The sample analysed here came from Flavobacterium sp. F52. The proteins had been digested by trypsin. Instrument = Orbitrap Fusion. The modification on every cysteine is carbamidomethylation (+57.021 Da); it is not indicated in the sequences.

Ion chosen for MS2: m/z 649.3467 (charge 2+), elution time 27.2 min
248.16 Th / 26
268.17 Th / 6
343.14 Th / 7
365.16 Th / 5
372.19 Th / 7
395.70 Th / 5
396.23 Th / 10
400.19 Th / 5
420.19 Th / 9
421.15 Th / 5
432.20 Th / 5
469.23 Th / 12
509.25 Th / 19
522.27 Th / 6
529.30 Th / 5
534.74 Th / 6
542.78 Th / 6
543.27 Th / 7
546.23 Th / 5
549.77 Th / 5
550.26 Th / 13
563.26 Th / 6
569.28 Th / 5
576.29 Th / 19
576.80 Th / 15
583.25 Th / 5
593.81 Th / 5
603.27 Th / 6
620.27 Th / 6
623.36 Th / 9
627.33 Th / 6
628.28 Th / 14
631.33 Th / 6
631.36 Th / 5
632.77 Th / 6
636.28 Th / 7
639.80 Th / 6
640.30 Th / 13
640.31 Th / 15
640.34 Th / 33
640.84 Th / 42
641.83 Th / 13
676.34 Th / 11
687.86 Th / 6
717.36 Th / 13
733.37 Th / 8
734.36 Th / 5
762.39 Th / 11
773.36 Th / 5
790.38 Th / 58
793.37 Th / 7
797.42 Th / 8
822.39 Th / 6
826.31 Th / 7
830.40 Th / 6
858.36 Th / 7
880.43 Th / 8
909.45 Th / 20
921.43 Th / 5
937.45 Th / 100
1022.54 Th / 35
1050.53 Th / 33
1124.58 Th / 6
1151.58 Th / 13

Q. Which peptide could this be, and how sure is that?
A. RNEYLGGFITK
Match confidence: 0.99

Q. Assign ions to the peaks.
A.
- 937.45: b8
- 790.38: b7
- 640.84: precursor-NH3++
- 1022.54: a9
- 1050.53: b9
- 640.34: precursor-H2O++
- 248.16: y2
- 909.45: a8
- 576.29: b10++
- 1151.58: b10
- 469.23: b8++
- 762.39: a7
- 676.34: b5
- 733.37: b6
- 372.19: a3
- 563.26: b4
- 546.23: b4-NH3
- 773.36: b7-NH3
- 395.70: b7++
- 400.19: b3

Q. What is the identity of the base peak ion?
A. Peak m/z 937.45 -> b8: the first 8 residues (RNEYLGGF), charge 1+.

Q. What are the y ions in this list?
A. y2.

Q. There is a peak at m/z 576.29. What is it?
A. Assignment for m/z 576.29: b10++, i.e. the first 10 residues (RNEYLGGFIT), charge 2+.

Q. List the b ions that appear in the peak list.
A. b3, b4, b5, b6, b7, b8, b9 and b10.